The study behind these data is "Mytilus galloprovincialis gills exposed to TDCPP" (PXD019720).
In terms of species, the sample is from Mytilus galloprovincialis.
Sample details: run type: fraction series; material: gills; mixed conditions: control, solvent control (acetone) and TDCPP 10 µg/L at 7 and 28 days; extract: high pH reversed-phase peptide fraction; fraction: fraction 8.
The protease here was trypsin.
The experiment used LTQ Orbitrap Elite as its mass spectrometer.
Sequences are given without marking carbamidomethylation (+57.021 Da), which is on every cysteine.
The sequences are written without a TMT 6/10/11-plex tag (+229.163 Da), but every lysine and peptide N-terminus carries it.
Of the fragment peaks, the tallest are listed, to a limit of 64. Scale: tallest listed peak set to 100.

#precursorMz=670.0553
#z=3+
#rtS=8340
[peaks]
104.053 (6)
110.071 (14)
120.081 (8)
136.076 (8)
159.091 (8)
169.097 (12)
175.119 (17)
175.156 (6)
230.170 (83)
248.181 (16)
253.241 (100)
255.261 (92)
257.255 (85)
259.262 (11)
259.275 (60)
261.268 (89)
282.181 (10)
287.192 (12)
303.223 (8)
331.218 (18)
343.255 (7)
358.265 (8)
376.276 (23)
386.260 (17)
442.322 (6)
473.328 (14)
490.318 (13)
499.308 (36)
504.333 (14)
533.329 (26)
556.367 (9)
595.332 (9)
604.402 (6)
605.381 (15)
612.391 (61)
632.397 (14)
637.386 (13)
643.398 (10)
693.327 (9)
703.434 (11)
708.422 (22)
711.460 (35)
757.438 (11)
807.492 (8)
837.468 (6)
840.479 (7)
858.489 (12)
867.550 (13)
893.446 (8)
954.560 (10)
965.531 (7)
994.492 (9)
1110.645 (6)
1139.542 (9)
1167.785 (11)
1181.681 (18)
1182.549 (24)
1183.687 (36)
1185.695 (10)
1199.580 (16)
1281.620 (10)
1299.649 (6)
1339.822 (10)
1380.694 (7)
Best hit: IVNSNTVTLTMTGAK 0.90
Mods: only the fixed ones
Elemental formula: C81[13C]8H156N20[15N]2O27S
Precursor error: +0.0 ppm
Bonds covered: 10 of 14
Protein: Hemicentin (MGAL_10B039176, A0A8B6HCL2)
Species: Mytilus galloprovincialis
Precursor neutral mass: 2007.144 Da
Order taken from the database: V7-L9, T10-M11, G13-A14
Fragment ions: 104.053 (Imm-M), 230.170 (tag ion), 343.255 (b1), 358.265 (y1-H2O), 376.276 (y1), 442.322 (b2), 504.333 (y3), 556.367 (b3), 605.381 (y4), 643.398 (b4), 757.438 (b5), 837.468 (y6), 840.479 (b6-H2O), 858.489 (b6)